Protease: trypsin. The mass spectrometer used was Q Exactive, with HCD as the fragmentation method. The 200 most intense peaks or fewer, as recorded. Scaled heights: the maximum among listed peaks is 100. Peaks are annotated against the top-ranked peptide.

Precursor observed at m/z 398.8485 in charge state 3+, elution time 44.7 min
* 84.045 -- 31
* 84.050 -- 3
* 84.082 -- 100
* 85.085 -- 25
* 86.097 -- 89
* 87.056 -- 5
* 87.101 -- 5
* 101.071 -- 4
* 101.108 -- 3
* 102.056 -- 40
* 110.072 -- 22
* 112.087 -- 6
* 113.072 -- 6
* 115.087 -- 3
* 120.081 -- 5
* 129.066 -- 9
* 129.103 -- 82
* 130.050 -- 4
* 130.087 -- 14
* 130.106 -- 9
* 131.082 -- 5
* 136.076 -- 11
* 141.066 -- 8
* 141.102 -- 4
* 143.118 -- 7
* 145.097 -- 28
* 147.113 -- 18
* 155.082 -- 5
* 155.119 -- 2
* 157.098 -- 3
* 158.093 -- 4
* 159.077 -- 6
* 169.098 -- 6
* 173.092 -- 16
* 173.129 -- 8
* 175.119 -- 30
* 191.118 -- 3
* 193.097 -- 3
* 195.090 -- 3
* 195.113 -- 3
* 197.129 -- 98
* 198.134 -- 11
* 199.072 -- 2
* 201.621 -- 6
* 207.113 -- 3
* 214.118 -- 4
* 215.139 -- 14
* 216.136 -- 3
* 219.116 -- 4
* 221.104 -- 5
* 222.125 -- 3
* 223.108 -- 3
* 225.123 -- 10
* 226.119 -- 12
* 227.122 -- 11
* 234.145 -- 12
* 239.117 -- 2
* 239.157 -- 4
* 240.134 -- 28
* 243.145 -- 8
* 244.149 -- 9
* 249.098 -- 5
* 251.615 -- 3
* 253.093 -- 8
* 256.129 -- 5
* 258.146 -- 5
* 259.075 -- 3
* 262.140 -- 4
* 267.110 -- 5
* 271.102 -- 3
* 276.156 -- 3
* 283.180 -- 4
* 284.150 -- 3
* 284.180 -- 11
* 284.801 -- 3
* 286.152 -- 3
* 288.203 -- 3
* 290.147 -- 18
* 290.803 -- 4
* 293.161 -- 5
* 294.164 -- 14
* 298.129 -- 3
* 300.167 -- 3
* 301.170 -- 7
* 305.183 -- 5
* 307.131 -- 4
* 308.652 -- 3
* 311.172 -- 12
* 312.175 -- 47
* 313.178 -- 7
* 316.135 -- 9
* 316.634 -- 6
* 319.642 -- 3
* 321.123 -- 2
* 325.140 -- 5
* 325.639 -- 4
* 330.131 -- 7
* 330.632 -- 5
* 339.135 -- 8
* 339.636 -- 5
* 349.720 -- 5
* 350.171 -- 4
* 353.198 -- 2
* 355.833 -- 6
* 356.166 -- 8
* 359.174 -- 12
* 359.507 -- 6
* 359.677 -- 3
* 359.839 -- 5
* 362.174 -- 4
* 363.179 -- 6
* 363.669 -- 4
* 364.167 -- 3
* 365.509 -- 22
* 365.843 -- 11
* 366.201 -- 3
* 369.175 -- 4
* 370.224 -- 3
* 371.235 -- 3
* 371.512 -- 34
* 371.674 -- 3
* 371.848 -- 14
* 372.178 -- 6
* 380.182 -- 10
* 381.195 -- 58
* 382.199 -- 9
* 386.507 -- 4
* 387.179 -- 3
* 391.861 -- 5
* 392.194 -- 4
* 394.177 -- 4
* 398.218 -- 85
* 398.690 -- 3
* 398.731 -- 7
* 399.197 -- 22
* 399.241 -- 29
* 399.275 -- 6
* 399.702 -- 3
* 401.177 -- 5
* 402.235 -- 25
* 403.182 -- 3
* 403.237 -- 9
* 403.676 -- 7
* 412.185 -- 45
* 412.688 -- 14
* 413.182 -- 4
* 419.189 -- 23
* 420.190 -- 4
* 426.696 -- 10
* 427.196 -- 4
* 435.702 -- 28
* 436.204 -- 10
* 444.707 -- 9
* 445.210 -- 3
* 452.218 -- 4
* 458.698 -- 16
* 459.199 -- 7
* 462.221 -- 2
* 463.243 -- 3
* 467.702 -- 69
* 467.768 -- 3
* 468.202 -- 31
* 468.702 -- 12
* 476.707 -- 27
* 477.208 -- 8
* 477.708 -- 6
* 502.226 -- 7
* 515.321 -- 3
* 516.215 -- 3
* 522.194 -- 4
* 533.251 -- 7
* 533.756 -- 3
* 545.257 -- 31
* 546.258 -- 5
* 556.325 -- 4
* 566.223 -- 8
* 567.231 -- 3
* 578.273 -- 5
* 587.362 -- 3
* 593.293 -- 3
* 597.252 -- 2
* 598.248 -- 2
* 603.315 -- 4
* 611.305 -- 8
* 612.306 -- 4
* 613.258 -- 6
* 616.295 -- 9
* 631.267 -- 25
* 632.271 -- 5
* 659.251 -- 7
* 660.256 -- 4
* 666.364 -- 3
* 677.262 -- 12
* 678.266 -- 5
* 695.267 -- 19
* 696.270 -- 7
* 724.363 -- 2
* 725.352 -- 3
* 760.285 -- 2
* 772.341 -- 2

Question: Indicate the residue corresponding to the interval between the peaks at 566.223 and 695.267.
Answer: The separation is 129.044, consistent with glutamate (E) at residue mass 129.043.

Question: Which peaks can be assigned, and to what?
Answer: y1 = 175.119, y2 = 290.147, y3 = 419.189, y4 = 566.223, y5 = 695.267, y6 2+ = 412.185, y7 2+ = 476.707, y8 2+ = 533.251, y8 3+ = 355.833, y1-NH3 = 158.093, y3-H2O = 401.177, y4-CH4SO = 502.226, y5-CH4SO = 631.267, y5-H2O = 677.262, y5-H2O 2+ = 339.135, y6-H2O 2+ = 403.182, y6-NH3 2+ = 403.676, y7-CH4SO 2+ = 444.707, y7-H2O 2+ = 467.702, b2-H2O = 225.123, b5-H2O = 611.305, a1 = 102.056, a2 = 215.139, Imm-E-H2O = 84.045, Imm-K-NH3 = 84.082, Imm-L/I = 86.097, Imm-K = 101.108, Imm-R-NH3 = 112.087, Imm-L/I iso1 = 87.101, y5-H2O 2+ iso1 = 339.636, y6 2+ iso1 = 412.688, y3 iso1 = 420.190, y7-CH4SO 2+ iso1 = 445.210, y7-H2O 2+ iso1 = 468.202, y7-H2O 2+ iso2 = 468.702, y7 2+ iso1 = 477.208, y7 2+ iso2 = 477.708, y8 2+ iso1 = 533.756, y4 iso1 = 567.231, b5-H2O iso1 = 612.306, y5-CH4SO iso1 = 632.271, y5-H2O iso1 = 678.266, y5 iso1 = 696.270

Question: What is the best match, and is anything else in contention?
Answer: ELEKEM(+15.99)EDR, 99%